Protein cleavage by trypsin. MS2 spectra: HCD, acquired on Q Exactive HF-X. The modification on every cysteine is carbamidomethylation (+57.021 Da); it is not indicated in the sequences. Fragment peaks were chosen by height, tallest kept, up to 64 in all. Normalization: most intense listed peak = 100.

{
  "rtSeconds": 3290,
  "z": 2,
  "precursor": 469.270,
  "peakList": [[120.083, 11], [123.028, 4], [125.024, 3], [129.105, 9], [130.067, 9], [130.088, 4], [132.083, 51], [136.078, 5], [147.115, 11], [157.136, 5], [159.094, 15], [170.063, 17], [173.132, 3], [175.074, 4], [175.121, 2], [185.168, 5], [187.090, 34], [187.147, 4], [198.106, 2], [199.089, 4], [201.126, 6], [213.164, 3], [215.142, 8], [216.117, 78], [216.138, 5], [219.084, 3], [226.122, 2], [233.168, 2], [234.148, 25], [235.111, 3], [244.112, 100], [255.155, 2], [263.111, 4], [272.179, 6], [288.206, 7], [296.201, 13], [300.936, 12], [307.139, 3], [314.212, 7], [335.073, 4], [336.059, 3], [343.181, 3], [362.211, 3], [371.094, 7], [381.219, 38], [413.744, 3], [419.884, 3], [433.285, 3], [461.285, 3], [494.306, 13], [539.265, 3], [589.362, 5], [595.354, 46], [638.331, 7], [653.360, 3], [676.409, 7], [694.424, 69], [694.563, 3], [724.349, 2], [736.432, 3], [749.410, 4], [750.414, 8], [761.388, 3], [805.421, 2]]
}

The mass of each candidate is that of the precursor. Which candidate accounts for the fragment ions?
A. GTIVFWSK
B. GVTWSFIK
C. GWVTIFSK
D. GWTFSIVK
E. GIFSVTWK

C, i.e. GWVTIFSK.

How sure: 99%
Explained peaks:
244.112,b(2)
216.117,a(2)
694.424,y(6)
595.354,y(5)
381.219,y(3)
234.148,y(2)
159.094,Imm-W
296.201,int. VTI-H2O
494.306,y(4)
147.115,y(1)
120.083,Imm-F
129.105,y(1)-H2O
215.142,int. TI
314.212,int. VTI
676.409,y(6)-H2O
201.126,int. VT
216.138,y(2)-H2O
187.147,int. TI-CO
130.088,y(1)-NH3
343.181,b(3)
235.111,int. FS
173.132,int. VT-CO
362.211,int. TIF
461.285,int. VTIF